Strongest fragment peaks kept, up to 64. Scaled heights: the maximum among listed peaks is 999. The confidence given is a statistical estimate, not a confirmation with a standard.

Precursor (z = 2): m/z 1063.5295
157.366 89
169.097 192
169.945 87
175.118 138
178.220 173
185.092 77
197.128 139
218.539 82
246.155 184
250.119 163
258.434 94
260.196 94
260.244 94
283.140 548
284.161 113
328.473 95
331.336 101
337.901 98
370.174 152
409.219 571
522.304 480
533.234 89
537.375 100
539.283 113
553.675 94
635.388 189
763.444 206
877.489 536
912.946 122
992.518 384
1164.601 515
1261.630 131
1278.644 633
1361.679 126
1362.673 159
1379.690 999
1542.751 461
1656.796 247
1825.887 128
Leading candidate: ITSPANYTNTADNQIIYAR
ID confidence: secure
Mods: none
Precursor mass error: +0.2 ppm
Matched intensity: 80%
Bonds covered: 14 of 18
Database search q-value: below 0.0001
Order not shown by the fragments: I1-S3, P4-A5, T10-A11
Labelled peaks: {"int PA": 169.10, "y1": 175.12, "int SP": 185.09, "b2-H2O": 197.13, "y2": 246.16, "int PAN": 283.14, "b3-H2O": 284.16, "int SPAN": 370.17, "y3": 409.22, "y4": 522.30, "y5": 635.39, "y6": 763.44, "y7": 877.49, "y16++": 912.95, "y8": 992.52, "y10": 1164.60, "y11": 1278.64, "y12-H2O": 1361.68, "y12-NH3": 1362.67, "y12": 1379.69, "y13": 1542.75, "y14": 1656.80}

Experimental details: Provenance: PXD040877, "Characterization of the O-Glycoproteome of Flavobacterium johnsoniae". Material from Flavobacterium johnsoniae UW101 was analysed. Recorded for this sample: strain: UW101; extract: SDS-PAGE gel bands, trypsin digest. The proteins were cleaved with trypsin. MS used: Orbitrap Fusion Lumos.